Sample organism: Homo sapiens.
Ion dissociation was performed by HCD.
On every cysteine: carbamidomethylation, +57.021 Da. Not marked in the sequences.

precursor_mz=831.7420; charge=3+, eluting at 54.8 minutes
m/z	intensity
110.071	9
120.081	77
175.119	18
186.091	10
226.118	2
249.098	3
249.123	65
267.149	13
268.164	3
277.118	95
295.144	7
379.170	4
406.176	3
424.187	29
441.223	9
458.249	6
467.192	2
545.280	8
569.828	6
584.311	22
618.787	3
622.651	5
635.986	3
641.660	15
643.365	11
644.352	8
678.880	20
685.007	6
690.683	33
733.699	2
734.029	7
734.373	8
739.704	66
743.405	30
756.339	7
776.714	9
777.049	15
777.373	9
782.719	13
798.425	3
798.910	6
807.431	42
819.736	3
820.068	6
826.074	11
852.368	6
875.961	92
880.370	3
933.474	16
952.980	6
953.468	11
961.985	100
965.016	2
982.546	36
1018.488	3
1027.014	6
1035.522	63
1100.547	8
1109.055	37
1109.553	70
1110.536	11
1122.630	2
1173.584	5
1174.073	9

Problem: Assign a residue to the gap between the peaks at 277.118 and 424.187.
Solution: Peak-to-peak difference 147.069; matches phenylalanine (F), residue mass 147.068.

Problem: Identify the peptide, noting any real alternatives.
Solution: FEFFGDHQEAFRPGAIVSPWR (confident, 99%)

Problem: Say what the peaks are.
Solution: 175.119 y1; 458.249 y3; 545.280 y4; 644.352 y5; 982.546 y9; 569.828 y10(2+); 643.365 y11(2+); 678.880 y12(2+); 743.405 y13(2+); 807.431 y14(2+); 875.961 y15(2+); 933.474 y16(2+); 961.985 y17(2+); 1035.522 y18(2+); 690.683 y18(3+); 1109.055 y19(2+); 739.704 y19(3+); 1173.584 y20(2+); 782.719 y20(3+); 277.118 b2; 424.187 b3; 880.370 b7; 756.339 b12(2+); 1018.488 b18(2+); 441.223 y3-17; 798.425 y14-18(2+); 952.980 y17-18(2+); 953.468 y17-17(2+); 1027.014 y18-17(2+); 1100.547 y19-17(2+); 406.176 b3-18; 249.123 a2; 852.368 a7; 826.074 parent-17(3+); 226.118 int(PGA); 267.149 int(FF-28); 295.144 int(FF); 467.192 int(FFGD); 110.071 imm H; 120.081 imm F; 1109.553 y19(2+) M+1